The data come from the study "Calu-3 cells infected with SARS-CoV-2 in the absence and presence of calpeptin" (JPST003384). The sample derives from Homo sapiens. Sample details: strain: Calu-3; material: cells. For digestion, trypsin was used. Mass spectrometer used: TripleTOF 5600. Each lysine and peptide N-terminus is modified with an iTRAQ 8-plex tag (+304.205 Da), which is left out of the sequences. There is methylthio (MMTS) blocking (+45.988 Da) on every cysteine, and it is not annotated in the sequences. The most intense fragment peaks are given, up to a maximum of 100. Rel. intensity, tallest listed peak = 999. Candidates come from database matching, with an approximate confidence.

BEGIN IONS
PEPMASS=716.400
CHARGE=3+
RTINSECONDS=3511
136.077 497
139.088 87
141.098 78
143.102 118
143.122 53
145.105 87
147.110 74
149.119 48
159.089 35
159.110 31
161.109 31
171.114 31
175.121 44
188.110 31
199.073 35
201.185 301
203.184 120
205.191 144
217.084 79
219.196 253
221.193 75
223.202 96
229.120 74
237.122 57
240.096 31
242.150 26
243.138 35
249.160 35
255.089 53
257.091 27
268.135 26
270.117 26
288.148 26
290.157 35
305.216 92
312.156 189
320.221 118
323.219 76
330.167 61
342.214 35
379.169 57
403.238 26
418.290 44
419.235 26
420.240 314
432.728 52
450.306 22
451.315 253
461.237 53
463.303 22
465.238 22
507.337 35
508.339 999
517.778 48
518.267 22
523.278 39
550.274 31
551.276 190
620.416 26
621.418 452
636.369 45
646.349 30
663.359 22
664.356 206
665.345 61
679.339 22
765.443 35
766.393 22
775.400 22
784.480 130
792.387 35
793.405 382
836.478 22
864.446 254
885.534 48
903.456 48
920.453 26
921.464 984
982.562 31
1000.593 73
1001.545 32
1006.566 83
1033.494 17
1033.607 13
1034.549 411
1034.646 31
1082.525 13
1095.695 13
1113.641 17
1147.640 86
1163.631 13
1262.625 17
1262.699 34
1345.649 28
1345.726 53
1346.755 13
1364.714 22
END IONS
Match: DMLEAGILDTYLGK
Probability correct: 0.99
Other candidates: -
Formula: C82[13C]14H159N21[15N]2O29S
Calculated mass: 2146.1805 Da
Bonds covered: 13 of 13
Source protein: T-complex protein 1 subunit theta (CCT8, P50990)
Measured neutral mass: 2146.178 Da
Residues whose order the peaks leave open: none
Peak identities:
136.077 → imm Y
171.114 → internal-GI
242.150 → internal-AGI
312.156 → internal-LDT-H2O
330.167 → internal-LDT
420.240 → b1
451.315 → y1
508.339 → y2
523.278 → a2
551.276 → b2
621.418 → y3
636.369 → a3
646.349 → b3-H2O
664.356 → b3
775.400 → b4-H2O
784.480 → y4
793.405 → b4
864.446 → b5
885.534 → y5
903.456 → b6-H2O
921.464 → b6
982.562 → y6-H2O
1034.549 → b7
1113.641 → y7
1147.640 → b8